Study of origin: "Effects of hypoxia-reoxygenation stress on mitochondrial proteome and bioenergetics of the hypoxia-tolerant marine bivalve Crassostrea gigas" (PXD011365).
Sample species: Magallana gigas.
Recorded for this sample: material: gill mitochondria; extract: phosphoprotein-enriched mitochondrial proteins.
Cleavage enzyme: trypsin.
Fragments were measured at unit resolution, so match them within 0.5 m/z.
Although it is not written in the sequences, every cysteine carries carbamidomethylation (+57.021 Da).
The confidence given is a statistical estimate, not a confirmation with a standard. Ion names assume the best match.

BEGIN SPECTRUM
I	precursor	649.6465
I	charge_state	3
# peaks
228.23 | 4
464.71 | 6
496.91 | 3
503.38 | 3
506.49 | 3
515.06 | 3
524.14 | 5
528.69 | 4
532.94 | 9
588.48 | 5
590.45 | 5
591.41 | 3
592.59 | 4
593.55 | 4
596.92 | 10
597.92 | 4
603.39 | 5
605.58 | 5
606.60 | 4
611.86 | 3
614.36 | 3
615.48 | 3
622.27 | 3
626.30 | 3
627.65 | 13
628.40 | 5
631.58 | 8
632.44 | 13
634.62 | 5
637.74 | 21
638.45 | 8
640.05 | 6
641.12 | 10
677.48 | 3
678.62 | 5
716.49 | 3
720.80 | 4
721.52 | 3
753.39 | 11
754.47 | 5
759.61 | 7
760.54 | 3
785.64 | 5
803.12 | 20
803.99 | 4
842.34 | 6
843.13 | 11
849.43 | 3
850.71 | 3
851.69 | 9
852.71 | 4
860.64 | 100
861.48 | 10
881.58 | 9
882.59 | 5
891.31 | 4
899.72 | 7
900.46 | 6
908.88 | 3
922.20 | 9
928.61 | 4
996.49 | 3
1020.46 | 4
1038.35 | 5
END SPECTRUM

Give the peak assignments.
* 603.39 = y5
* 928.61 = y8 +PDI
* 464.71 = y8++
* 593.55 = y10++ +EK
* 759.61 = y13++ +SNM
* 803.12 = y14++ +S
* 860.64 = y15++ +D
* 228.23 = b2 +NL
* 891.31 = b8

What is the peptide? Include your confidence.
NLDSSNMEKPDISNVQR, high

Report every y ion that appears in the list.
y5, y8, y10, y13, y14 and y15.

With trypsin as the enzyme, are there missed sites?
Missed sites: 0.